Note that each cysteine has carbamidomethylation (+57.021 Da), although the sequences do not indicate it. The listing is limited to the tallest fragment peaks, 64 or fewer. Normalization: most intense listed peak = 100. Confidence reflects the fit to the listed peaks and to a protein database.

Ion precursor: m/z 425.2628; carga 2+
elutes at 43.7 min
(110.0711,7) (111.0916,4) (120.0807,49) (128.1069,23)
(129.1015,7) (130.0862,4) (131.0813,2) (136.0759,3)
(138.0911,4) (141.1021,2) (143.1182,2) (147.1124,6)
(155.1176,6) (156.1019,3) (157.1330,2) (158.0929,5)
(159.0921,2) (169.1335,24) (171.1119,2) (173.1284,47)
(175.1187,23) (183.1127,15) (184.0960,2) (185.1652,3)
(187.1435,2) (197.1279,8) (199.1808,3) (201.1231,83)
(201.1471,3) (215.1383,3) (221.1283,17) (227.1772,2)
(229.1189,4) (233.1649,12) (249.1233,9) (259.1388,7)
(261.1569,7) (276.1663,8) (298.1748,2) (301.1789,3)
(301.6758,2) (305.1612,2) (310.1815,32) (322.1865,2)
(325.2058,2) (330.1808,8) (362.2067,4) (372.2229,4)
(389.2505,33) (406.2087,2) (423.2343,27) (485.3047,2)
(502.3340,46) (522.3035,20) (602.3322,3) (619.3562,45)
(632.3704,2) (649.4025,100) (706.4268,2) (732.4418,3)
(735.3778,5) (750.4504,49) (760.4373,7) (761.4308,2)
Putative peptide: VTFLITR
Reliability: confident
Other possibilities: none
Modifications: none
Explained intensity: 65%
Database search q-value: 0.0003
Stretches of unproven order: none
Interpreted peaks:
y5	649.40
b2	201.12
F immonium	120.08
y6	750.45
a2	173.13
y4	502.33
y3	389.25
y1	175.12
int TF-CO	221.13
b2-H2O	183.11
int TF	249.12
int IT-H2O	197.13
b3-H2O	330.18
y2	276.17
y2-NH3	259.14
y1-NH3	158.09
int TFL	362.21
y3-NH3	372.22
y6-H2O	732.44
int LI-CO	199.18
int IT	215.14
y5^2+	325.21
y5-NH3	632.37
int IT-CO	187.14
y4-NH3	485.30
int LI	227.18

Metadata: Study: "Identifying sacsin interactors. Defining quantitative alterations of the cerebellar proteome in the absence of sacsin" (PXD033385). The study's record names Homo sapiens and Mus musculus. The sample: strain: C57BL/6; material: cerebellum; genotype: Sacs knockout; extract: whole tissue lysate (8 M urea); method: Orbitrap Exploris 480. Digested with trypsin. Tandem mass spectra were obtained by HCD.